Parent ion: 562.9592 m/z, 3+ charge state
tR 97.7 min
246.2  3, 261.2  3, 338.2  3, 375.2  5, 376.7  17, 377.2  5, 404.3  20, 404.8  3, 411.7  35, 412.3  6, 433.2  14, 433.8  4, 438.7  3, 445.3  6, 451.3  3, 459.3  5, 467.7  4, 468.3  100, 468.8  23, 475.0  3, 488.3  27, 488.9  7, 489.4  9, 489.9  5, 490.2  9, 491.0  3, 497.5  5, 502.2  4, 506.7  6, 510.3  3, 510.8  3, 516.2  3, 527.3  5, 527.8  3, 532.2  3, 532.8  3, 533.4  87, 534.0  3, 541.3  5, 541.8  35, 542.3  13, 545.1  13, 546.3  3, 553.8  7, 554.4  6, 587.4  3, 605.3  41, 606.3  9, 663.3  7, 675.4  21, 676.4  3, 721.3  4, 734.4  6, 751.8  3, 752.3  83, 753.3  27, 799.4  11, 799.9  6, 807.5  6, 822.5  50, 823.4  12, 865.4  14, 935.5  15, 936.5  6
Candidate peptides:
1. [TMTpro]-ALADFLFDDERA	0.99
Modifications: a TMTpro tag on the N-terminus | Calculated monoisotopic mass: 1685.8585 Da | Precursor mass error: -1.6 ppm | Intensity explained: 61% | Cleavages seen: 8 of 11 | Protein: Chaperone protein ClpB (clpB, A0A291QCB4) | Residues: 623-634 | Species: Streptomyces formicae | Specificity: one end was not made by the enzyme | Order not shown by the fragments: A1-D4
Peak identities:
246.2  3 = y2, 261.2  3 = ?, 338.2  3 = ?, 375.2  5 = y3, 376.7  17 = y6++, 377.2  5 = ?, 404.3  20 = ?, 404.8  3 = ?, 411.7  35 = b5++, 412.3  6 = ?, 433.2  14 = y7++, 433.8  4 = ?, 438.7  3 = ?, 445.3  6 = ?, 451.3  3 = ?, 459.3  5 = ?, 467.7  4 = ?, 468.3  100 = b6++, 468.8  23 = ?, 475.0  3 = ?, 488.3  27 = ?, 488.9  7 = ?, 489.4  9 = ?, 489.9  5 = ?, 490.2  9 = y4, 491.0  3 = ?, 497.5  5 = ?, 502.2  4 = ?, 506.7  6 = y8++, 510.3  3 = ?, 510.8  3 = ?, 516.2  3 = ?, 527.3  5 = ?, 527.8  3 = ?, 532.2  3 = ?, 532.8  3 = ?, 533.4  87 = ?, 534.0  3 = ?, 541.3  5 = ?, 541.8  35 = b7++, 542.3  13 = ?, 545.1  13 = ?, 546.3  3 = ?, 553.8  7 = ?, 554.4  6 = ?, 587.4  3 = ?, 605.3  41 = y5, 606.3  9 = y5 13C, 663.3  7 = ?, 675.4  21 = b4, 676.4  3 = b4 13C, 721.3  4 = ?, 734.4  6 = y6-H2O, 751.8  3 = ?, 752.3  83 = y6, 753.3  27 = y6 13C, 799.4  11 = b11++, 799.9  6 = ?, 807.5  6 = ?, 822.5  50 = b5, 823.4  12 = b5 13C, 865.4  14 = y7, 935.5  15 = b6, 936.5  6 = b6 13C

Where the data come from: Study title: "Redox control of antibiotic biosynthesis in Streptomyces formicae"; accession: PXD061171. The sample material stems from Streptomyces formicae. Experimental condition: material: whole-cell biomass; medium: SFM agar; time: 5 days growth. Enzyme: trypsin. The peptide ions were fragmented by CID; the mass spectrometer was Orbitrap Eclipse. Fragment masses are of low resolution, good to about 0.5 m/z.